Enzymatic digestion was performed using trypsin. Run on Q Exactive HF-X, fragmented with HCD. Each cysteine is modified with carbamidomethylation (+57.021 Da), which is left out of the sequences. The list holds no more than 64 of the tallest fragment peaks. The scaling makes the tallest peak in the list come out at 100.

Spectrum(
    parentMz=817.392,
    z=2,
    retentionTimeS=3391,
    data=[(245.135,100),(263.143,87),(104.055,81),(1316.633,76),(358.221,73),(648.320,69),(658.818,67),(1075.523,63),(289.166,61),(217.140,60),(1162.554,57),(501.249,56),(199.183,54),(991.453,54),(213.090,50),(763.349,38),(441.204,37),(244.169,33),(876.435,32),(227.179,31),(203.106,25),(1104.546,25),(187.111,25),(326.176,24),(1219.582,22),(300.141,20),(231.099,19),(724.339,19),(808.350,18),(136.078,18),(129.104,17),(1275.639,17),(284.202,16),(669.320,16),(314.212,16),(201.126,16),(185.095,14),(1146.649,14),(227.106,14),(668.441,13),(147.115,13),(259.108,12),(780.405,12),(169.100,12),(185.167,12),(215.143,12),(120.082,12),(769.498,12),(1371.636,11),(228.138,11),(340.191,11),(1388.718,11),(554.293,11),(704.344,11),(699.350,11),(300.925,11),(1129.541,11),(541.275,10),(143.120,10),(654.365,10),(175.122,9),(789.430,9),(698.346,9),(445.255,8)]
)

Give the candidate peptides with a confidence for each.
VSMPDIDLDFPDNR
Confidence in the match: 0.99

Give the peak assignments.
104.055  immonium M
1316.633  y11
648.320  y5
658.818  y11++
289.166  y2
501.249  y4
763.349  y6
441.204  internal-PDID
876.435  y7
1104.546  y9
187.111  b2
326.176  internal-PDI
1219.582  y10
300.141  b3-H2O
724.339  y12++
669.320  internal-PDIDLD
169.100  b2-H2O
120.082  immonium F
554.293  internal-PDIDL
175.122  y1

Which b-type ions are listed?
b2.

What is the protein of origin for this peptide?
DNA polymerase III subunit alpha (CNY62_08770, A0A1D2LZ02, Brochothrix thermosphacta), residues 365 to 378; the same sequence is also encoded elsewhere (other genes: 1).

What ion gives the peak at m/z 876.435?
m/z 876.435 = y7; the last 7 residues (LDFPDNR), charge 1+.

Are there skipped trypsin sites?
Zero.